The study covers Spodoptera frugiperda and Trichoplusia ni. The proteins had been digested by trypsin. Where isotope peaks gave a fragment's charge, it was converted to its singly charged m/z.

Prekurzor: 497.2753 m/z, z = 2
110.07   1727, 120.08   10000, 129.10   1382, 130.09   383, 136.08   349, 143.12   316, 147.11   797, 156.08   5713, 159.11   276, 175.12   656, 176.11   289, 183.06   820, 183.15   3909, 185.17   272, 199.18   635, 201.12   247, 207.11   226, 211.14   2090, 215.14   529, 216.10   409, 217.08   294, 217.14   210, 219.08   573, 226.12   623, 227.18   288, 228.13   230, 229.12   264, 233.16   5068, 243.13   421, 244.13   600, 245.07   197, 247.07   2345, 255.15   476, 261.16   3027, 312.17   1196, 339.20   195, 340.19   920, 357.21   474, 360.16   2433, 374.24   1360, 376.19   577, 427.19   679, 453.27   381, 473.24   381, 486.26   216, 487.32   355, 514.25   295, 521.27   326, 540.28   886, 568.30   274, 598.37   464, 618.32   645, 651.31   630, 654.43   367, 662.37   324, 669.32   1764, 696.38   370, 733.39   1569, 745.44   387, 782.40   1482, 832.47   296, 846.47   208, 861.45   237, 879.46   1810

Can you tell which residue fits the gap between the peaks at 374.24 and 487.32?
Taking the difference yields 113.08, in agreement with leucine or isoleucine (L/I), residue mass 113.08.

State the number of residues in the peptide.
Its length is 8 residues.

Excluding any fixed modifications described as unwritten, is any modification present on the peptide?
No, nothing to report.

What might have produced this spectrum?
FIDMIINK
Est. probability: 0.98

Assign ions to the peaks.
147.11 (y1) | 374.24 (y3) | 487.32 (y4) | 846.47 (y7) | 261.16 (b2) | 376.19 (b3) | 733.39 (b6) | 129.10 (y1-H2O) | 130.09 (y1-NH3) | 244.13 (y2-NH3) | 357.21 (y3-NH3) | 233.16 (a2) | 360.16 (internal-IDM) | 473.24 (internal-IDMI) | 120.08 (immonium F)
Likely co-fragmented peptide: LPLELDGVH/2 at m/z 496.77, with 156.08 (y1) | 211.14 (b2) | 255.15 (y2) | 312.17 (y3) | 427.19 (y4) | 453.27 (b4) | 540.28 (y5) | 669.32 (y6) | 782.40 (y7) | 879.46 (y8)